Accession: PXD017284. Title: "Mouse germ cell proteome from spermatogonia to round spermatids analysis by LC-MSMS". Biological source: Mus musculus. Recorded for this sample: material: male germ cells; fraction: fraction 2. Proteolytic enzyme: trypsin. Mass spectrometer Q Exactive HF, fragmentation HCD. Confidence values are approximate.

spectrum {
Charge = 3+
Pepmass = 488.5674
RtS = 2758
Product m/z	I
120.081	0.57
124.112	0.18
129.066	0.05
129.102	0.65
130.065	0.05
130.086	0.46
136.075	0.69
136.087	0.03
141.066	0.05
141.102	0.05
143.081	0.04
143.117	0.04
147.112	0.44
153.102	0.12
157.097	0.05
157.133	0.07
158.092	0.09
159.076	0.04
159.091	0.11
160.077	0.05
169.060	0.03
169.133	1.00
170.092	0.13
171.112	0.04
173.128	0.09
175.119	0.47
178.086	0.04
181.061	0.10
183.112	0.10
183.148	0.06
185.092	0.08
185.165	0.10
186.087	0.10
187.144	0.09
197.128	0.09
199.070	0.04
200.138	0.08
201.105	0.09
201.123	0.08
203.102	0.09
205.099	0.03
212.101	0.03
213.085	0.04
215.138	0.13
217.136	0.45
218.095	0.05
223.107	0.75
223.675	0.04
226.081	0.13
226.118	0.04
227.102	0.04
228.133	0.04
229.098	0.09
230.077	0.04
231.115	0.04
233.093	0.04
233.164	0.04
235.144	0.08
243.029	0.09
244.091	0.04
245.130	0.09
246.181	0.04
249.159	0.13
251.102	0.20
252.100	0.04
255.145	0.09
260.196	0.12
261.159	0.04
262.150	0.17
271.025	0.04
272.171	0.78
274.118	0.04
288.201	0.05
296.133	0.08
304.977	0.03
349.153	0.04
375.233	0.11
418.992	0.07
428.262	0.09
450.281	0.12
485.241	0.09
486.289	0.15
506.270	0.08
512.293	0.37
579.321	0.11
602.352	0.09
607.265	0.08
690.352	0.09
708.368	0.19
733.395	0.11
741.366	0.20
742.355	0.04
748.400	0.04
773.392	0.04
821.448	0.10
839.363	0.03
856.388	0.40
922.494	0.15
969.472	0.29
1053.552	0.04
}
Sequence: LMSYLDNDHLSR
Confidence: 0.99
Modified residues: none
Monoisotopic mass: 1462.6875 Da
Error: -4.8 ppm
Intensity explained: 25%
Protein: Kelch-like protein 15 (Klhl15, A2AAX3)
Location: 180-191
Protein's organism: Mus musculus
Measured neutral mass: 1462.680 Da
Residues the ladder does not order: L1-M2, S3-Y4, N7-D8
Annotation:
136.075: Y immonium
175.119: y1
217.136: a2
856.388: y7
512.293: y4
969.472: y8
741.366: y6
262.150: y2
375.233: y3
485.241: y8 2+
245.130: b2
158.092: y1-NH3
839.363: y7-NH3
Likely interfering peptide: QNAPMTLEEFRK/3 at m/z 488.58, with y1 147.112, y3 450.281, y4 579.321, y5 708.368, y6 821.448, y7 922.494